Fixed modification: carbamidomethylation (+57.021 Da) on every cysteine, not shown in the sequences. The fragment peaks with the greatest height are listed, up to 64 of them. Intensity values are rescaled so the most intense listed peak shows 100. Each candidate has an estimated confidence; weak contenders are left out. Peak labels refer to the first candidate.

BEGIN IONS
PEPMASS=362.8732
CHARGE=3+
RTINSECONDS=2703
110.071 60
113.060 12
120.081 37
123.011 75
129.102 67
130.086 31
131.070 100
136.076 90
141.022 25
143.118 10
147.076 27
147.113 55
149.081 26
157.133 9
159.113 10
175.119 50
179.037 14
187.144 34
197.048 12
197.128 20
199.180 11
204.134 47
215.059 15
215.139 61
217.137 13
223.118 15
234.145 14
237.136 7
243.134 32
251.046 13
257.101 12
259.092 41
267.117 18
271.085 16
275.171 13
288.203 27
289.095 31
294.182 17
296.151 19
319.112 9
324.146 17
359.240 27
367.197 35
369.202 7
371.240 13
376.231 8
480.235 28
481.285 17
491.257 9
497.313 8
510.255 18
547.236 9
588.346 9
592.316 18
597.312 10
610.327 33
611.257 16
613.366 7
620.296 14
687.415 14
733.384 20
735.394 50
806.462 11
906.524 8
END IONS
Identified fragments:
ion	m/z
y(1) +R	175.12
y(2) +I	288.20
y(3) +A	359.24
y(6) +TNL	687.42
y(7)-H2O	806.46
y(8)-NH3	906.52
imm(H)	110.07
imm(Y)	136.08
Candidate: YVHTNLAIR
Conf.: 95%
Mods: none
Elemental formula: C49H79N15O13
Share of listed intensity explained: 18%
Bond coverage: 4 of 8
Precursor neutral mass: 1085.598 Da

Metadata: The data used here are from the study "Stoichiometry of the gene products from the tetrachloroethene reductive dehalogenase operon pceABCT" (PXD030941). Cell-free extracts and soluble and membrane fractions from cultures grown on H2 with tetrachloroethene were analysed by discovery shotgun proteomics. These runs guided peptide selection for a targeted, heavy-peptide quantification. Digestion of the proteins employed trypsin. MS/MS acquired on Orbitrap Exploris 480.